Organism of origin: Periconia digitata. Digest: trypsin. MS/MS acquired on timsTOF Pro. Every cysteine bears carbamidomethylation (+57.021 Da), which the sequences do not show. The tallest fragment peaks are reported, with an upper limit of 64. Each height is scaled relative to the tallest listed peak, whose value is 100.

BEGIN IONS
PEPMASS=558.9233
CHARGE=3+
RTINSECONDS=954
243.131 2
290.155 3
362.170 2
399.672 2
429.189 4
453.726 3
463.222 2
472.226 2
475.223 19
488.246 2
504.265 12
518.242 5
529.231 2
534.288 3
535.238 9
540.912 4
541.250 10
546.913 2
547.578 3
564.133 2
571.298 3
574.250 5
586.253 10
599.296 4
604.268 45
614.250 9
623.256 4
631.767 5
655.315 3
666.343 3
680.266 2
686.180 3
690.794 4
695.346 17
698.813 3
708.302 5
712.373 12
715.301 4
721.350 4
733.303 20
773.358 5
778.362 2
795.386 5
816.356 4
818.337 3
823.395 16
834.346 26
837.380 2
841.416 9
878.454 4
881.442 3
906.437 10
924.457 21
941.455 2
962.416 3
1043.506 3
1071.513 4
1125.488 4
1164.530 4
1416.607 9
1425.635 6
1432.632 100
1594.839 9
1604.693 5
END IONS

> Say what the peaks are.
1432.632: y12; 604.268: y5; 834.346: y7; 924.457: b8-H2O; 733.303: y6; 475.223: y4; 695.346: b6-H2O; 823.395: b7-H2O; 586.253: y5-H2O; 841.416: b7; 1425.635: b12-H2O; 631.767: y10++; 708.302: y12-NH3++; 773.358: y13++; 1125.488: y9; 623.256: y10-NH3++; 816.356: y7-H2O; 715.301: y6-H2O; 1071.513: b9; 1043.506: a9; 962.416: y8; 463.222: b8-NH3++; 243.131: b2

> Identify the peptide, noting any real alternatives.
ELGLHYQTEENEGR - 99%

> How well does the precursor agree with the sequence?
Referenced to the computed m/z of 558.9288, the error is -9.8 ppm.

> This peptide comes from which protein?
Smr domain-containing protein (PDIGIT_LOCUS5403, A0A9W4UAB3), residues 153 to 166.

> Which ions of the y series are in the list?
y4, y5, y6, y7, y8, y9, y10, y12 and y13.